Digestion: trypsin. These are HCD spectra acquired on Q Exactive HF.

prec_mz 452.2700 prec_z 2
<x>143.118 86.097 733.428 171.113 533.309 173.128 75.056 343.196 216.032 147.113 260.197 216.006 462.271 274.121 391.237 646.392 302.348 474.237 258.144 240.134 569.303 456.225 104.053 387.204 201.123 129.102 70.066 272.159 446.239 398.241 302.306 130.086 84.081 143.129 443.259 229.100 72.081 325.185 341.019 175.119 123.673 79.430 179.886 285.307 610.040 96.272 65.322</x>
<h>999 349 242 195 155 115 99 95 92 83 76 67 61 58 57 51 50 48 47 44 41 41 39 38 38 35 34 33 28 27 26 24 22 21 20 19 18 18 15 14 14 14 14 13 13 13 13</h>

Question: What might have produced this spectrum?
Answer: GISLAAMIK
Chance of being right: 99%

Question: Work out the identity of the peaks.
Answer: 84.081 [K-NH3 immonium] | 86.097 [L/I immonium] | 104.053 [M immonium] | 129.102 [y1-H2O] | 130.086 [y1-NH3] | 143.118 [a2] | 147.113 [y1] | 171.113 [b2] | 173.128 [int(IS-CO)] | 201.123 [int(IS)] | 240.134 [b3-H2O] | 258.144 [b3] | 260.197 [y2] | 272.159 [int(SLA)] | 274.121 [int(AAM)] | 343.196 [int(SLAA)] | 387.204 [int(LAAM)] | 391.237 [y3] | 443.259 [prec-H2O(2+)] | 462.271 [y4] | 533.309 [y5] | 646.392 [y6] | 733.428 [y7]